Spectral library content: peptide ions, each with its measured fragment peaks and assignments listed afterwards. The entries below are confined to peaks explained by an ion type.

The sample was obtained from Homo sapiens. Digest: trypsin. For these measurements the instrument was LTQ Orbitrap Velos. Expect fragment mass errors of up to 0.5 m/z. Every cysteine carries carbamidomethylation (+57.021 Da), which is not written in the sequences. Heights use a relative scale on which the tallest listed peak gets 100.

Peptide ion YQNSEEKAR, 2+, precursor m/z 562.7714
833.36/100 y7
553.64/91 parent-H2O++
834.37/29 y7 iso1
816.38/22 y7-NH3
292.07/22 b2
719.40/19 y6
417.32/15 y7++
632.43/14 y5
275.06/13 b2-NH3
374.43/13 y3
503.30/10 y4
481.52/10 y8++
879.44/9 b7
734.18/8 b6-NH3
246.19/8 y2
817.44/6 y7-NH3 iso1
633.61/6 y5 iso1
751.43/6 b6
389.11/5 b3-NH3
375.31/5 y3 iso1
406.35/4 b3
950.32/4 b8
175.06/4 y1
264.29/3 a2
Match confidence: 99%

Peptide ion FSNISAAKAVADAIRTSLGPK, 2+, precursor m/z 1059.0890
942.46/100 y9
1128.45/46 y11
1298.65/45 y13
943.55/35 y9 iso1
758.31/33 y7
1227.55/29 y12
1299.70/29 y13 iso1
871.59/23 y8
1129.47/19 y11 iso1
989.41/18 b10
828.38/13 y17++
1426.83/12 y14
674.23/11 b7-NH3
1427.70/11 y14 iso1
985.61/9 y20++
759.47/8 y7 iso1
549.24/7 b5
Match confidence: 90%